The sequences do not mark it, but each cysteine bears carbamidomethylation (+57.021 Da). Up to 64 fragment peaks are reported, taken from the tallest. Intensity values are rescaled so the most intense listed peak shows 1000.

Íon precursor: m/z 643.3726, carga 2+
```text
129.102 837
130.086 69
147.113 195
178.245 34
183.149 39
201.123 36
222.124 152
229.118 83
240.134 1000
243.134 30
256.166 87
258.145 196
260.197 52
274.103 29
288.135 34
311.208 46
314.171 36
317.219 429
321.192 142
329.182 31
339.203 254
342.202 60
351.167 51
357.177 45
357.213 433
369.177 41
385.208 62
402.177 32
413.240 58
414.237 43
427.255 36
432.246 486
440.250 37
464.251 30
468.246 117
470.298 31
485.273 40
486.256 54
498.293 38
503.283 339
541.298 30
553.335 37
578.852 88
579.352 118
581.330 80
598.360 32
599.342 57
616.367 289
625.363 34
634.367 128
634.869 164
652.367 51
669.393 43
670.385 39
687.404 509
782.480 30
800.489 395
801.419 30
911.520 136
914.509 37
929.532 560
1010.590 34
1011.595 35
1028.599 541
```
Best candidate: EKVELALAN[Deamidated]GLK
Posterior probability: 99%
Modifications: deamidation on N9 | Molecular formula: C57H100N14O19 | Error: +1.3 ppm | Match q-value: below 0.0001 | Source protein: Triosephosphate isomerase (tpiA, A0A2M8TS90) | Species: Prevotella intermedia | Precursor neutral mass: 1284.731 Da | Stretches of unproven order: none
Matched peaks: 129.102 [y(1)-H2O+]; 130.086 [y(1)-NH3+]; 147.113 [y(1)+]; 201.123 [int. VE-CO]; 229.118 [int. VE]; 240.134 [b(2)-H2O+]; 243.134 [int. EL]; 256.166 [int. ALA]; 258.145 [b(2)+]; 260.197 [y(2)+]; 314.171 [int. ELA]; 317.219 [y(3)+]; 339.203 [b(3)-H2O+]; 342.202 [int. VEL]; 357.177 [int. LAN[Deamidated]G]; 357.213 [b(3)+]; 413.240 [int. VELA]; 414.237 [y(4)-H2O+]; 427.255 [int. ELAL]; 432.246 [y(4)+]; 468.246 [b(4)-H2O+]; 470.298 [int. KVEL]; 486.256 [b(4)+]; 503.283 [y(5)+]; 578.852 [y(11)++]; 579.352 [y(11)++ isotope]; 581.330 [b(5)-H2O+]; 599.342 [b(5)+]; 616.367 [y(6)+]; 634.367 [precursor-H2O++]; 634.869 [precursor-H2O++ isotope]; 652.367 [b(6)-H2O+]; 687.404 [y(7)+]; 800.489 [y(8)+]; 911.520 [y(9)-H2O+]; 929.532 [y(9)+]; 1010.590 [y(10)-H2O+]; 1011.595 [y(10)-H2O+ isotope]; 1028.599 [y(10)+]

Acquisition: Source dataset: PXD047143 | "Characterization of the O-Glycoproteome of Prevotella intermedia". The sample material stems from Prevotella intermedia ATCC 25611 = DSM 20706. Sample conditions: strain: ATCC 25611. Digestion protease: trypsin. What were the spectra measured on? Orbitrap Fusion Lumos.